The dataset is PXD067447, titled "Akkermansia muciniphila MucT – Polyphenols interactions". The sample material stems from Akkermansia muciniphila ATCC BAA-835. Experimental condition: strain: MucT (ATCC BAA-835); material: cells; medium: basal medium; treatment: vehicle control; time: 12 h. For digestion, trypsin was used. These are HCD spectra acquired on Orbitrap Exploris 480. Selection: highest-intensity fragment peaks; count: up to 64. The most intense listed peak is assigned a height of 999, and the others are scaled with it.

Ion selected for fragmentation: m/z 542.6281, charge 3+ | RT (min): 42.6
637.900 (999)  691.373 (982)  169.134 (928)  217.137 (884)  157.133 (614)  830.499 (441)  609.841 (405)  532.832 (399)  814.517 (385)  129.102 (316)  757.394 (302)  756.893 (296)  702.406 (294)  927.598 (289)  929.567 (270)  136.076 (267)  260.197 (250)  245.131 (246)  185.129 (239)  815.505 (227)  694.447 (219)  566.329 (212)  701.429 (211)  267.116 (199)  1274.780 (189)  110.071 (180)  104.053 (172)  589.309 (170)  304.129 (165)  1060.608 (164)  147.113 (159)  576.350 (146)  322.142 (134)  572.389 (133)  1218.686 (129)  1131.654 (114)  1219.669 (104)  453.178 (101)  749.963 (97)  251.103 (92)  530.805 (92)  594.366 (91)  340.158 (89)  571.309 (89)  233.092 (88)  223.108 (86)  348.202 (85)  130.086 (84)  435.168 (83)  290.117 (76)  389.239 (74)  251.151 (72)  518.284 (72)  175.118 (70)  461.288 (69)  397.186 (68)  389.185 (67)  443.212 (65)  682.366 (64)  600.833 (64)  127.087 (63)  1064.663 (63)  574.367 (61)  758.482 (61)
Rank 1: LMYSAMVKLAEELK
Assignment confidence: firm, 99%
Alternatives: nothing close
Monoisotopic mass: 1624.8568 Da | Matched intensity: 53% | Source protein: Malonyl CoA-acyl carrier protein transacylase (Amuc_1507, B2UL55) | Precursor neutral mass: 1624.862 Da
Fragment annotation: 104.053 -> M immonium, 129.102 -> y1-18, 130.086 -> y1-17, 136.076 -> Y immonium, 147.113 -> y1, 217.137 -> a2, 223.108 -> internal YS-28, 233.092 -> internal YS-18, 245.131 -> b2, 251.103 -> internal YS, 260.197 -> y2, 290.117 -> internal SAM, 304.129 -> internal YSA-18, 322.142 -> internal YSA, 389.185 -> internal SAMV, 389.239 -> y3, 443.212 -> internal LAEE, 453.178 -> internal MYSA, 518.284 -> y4, 530.805 -> y9^2+, 566.329 -> y10^2+, 571.309 -> y5-18, 600.833 -> y11-18^2+, 609.841 -> y11^2+, 682.366 -> y12-18^2+, 691.373 -> y12^2+, 702.406 -> y6, 756.893 -> y13^2+, 757.394 -> y13^2+ iso1, 830.499 -> y7, 929.567 -> y8, 1060.608 -> y9, 1131.654 -> y10, 1218.686 -> y11
Probably mixed in: ALSDGPNQIPLHLLEGVLKR [z=4] - 175.118 -> y1, 185.129 -> b2, 572.389 -> y5, 701.429 -> y6, 814.517 -> y7, 927.598 -> y8, 1064.663 -> y9